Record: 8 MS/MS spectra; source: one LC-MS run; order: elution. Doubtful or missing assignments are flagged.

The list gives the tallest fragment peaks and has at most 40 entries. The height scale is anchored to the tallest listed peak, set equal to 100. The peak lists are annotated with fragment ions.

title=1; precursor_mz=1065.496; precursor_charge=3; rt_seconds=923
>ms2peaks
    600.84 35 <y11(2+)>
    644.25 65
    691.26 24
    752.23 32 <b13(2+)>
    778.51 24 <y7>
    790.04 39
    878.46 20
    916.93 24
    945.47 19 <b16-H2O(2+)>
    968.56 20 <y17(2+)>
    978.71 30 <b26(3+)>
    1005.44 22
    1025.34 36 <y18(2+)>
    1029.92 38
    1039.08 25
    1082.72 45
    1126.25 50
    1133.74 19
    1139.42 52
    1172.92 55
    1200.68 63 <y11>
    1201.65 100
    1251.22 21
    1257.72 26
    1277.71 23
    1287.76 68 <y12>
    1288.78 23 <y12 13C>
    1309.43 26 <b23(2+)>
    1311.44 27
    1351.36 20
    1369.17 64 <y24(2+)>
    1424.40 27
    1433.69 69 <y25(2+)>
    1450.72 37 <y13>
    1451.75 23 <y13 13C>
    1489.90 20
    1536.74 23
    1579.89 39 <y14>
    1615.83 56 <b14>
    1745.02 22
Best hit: SKLENENQSDNN(+0.98)QIQ(+0.98)YSPSTHSLTTNSR
Confidence: 10%
Other possibilities: SKLEN(+0.98)ENQSDNNQIQ(+0.98)YSPSTHSLTTNSR (10%); SKLEN(+0.98)ENQSDN(+0.98)NQIQYSPSTHSLTTNSR (10%); SKLEN(+0.98)ENQSDNN(+0.98)QIQYSPSTHSLTTNSR (10%)

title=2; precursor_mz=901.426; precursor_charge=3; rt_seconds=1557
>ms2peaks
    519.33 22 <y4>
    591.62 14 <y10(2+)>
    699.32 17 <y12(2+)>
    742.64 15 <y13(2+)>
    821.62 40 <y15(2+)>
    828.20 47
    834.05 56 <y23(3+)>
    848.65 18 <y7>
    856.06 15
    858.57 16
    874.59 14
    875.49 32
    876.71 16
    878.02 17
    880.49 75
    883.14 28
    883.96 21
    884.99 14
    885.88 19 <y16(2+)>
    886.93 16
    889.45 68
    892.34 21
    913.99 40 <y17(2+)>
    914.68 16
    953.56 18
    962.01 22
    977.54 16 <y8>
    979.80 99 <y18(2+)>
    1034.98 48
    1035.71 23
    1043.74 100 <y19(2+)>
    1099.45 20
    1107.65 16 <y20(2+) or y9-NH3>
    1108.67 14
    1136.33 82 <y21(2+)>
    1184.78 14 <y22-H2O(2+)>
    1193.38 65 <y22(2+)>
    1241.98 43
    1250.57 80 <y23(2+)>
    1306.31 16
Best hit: TTNN(+0.98)GQQMGQTGSSQGFESLEPFKK
Confidence: 35%
Other possibilities: TTNNGQQMGQTGSSQGFESLEPFKK at M+1 (25%); TTNNGQQMGQTGSSQ(+0.98)GFESLEPFKK (15%); TTNNGQQMGQ(+0.98)TGSSQGFESLEPFKK (5%)
From protein: Putative adhesin like-protein P146 (MHJ_0663, Q4A925) | Position in protein: 1155-1179 | Protein's organism: Mesomycoplasma hyopneumoniae

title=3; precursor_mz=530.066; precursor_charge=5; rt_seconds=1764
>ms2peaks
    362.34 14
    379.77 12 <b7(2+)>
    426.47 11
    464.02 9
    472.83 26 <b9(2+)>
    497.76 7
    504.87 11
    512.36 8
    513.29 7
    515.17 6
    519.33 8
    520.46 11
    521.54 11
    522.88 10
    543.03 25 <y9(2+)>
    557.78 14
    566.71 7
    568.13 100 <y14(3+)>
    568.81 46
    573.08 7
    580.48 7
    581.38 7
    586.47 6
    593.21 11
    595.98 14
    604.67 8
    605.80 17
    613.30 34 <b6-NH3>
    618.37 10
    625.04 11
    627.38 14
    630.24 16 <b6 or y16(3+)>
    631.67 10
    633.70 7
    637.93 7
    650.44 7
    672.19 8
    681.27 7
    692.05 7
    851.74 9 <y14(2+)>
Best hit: FRPDGGQGEPEYLDPKEIVHFSK at M+1
Confidence: 40%

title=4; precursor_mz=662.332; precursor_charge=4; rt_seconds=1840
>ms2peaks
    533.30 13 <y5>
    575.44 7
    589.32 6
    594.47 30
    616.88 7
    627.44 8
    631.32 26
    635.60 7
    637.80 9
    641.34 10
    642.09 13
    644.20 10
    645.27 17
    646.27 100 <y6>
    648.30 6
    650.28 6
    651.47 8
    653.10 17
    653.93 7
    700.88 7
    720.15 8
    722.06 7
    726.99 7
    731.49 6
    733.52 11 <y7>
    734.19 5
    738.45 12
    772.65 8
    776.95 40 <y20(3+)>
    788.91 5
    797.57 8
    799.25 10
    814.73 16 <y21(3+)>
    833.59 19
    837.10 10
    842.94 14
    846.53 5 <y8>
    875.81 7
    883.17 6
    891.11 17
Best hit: M(+15.99)GLDLNFDKNQEKSYLSLNANSK at M+1
Confidence: 80%

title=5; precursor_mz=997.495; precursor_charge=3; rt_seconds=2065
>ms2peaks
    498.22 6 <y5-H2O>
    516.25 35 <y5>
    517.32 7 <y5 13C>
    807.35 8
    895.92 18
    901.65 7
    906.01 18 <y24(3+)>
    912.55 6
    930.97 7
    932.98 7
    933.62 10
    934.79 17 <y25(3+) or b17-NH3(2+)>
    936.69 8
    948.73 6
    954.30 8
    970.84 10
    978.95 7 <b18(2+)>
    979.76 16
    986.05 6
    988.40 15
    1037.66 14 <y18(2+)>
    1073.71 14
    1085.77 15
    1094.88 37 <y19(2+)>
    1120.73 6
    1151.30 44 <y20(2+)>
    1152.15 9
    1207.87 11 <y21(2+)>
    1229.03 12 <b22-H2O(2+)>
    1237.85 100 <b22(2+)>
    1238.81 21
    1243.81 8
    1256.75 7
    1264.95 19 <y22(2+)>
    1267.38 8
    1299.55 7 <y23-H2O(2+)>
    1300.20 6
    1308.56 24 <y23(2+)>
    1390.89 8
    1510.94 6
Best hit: STSVSNLIDFNKSFN(+0.98)TQAEFKDPQGSK
Confidence: 35%
Other possibilities: STSVSNLIDFN(+0.98)KSFNTQAEFKDPQGSK (35%); STSVSNLIDFNKSFNTQ(+0.98)AEFKDPQGSK (10%)

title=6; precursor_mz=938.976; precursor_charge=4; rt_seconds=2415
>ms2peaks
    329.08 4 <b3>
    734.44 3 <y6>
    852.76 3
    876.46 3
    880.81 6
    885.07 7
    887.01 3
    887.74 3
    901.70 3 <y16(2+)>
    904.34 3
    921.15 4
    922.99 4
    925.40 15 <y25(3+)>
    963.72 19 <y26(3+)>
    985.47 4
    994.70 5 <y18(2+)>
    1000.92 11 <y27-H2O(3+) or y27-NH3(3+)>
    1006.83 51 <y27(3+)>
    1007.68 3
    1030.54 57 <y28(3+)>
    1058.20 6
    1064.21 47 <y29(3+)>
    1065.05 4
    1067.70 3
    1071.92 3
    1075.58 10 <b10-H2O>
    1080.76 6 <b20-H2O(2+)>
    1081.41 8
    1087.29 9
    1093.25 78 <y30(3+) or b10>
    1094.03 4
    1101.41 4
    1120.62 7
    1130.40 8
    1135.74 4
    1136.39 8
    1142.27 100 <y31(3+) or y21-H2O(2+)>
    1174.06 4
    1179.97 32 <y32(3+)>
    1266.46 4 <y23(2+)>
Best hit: SQIFSTAEDNQTEVTISVVQGERQLAADNKM(+15.99)LGR at M+1
Confidence: 55%
Other possibilities: SQIFSTAEDN(+0.98)QTEVTISVVQGERQLAADNKM(+15.99)LGR (10%); SQIFSTAEDNQ(+0.98)TEVTISVVQGERQLAADNKM(+15.99)LGR (5%)

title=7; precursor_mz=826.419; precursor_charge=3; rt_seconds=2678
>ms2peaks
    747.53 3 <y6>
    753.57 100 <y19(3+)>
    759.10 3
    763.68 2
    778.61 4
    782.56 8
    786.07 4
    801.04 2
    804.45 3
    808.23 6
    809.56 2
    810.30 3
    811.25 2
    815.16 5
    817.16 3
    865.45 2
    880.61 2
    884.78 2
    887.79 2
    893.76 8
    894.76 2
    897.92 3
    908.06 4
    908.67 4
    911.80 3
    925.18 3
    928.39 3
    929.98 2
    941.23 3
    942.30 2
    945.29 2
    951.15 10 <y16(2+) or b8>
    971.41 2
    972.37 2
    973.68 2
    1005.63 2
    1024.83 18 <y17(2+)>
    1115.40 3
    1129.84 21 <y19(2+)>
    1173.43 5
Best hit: MSPLFDFLNFSTSKN(+0.98)EKLETK
Confidence: 30%
Other possibilities: MSPLFDFLN(+0.98)FSTSKNEKLETK (20%); MSPLFDFLNFSTSKNEKLETK at M+1 (20%)

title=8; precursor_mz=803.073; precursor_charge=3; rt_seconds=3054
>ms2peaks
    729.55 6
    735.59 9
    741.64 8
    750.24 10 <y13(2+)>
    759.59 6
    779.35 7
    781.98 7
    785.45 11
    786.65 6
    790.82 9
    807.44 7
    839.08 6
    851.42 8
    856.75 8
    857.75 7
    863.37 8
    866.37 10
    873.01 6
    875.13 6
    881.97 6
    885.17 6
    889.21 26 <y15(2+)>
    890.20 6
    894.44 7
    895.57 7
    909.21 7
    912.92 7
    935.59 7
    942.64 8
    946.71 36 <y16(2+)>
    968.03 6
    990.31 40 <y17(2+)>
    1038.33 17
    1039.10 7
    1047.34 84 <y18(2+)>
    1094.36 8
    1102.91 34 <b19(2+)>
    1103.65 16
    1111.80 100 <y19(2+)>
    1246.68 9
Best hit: ALENSDYDIDLAINWLNKN(+0.98)GK
Confidence: 35%
Other possibilities: ALENSDYDIDLAINWLNKNGK at M+1 (20%); ALEN(+0.98)SDYDIDLAINWLNKNGK (15%); ALENSDYDIDLAIN(+0.98)WLNKNGK (5%)

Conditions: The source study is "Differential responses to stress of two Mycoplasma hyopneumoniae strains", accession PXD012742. Species in the dataset: Mesomycoplasma hyopneumoniae J and Mesomycoplasma hyopneumoniae 7448. Conditions of this sample: strain: 7448; treatment: control (no stress). The digesting enzyme was trypsin. Spectra from LTQ Orbitrap Elite, fragmentation method CID. Low-resolution MS/MS; allow 0.5 m/z on fragment masses.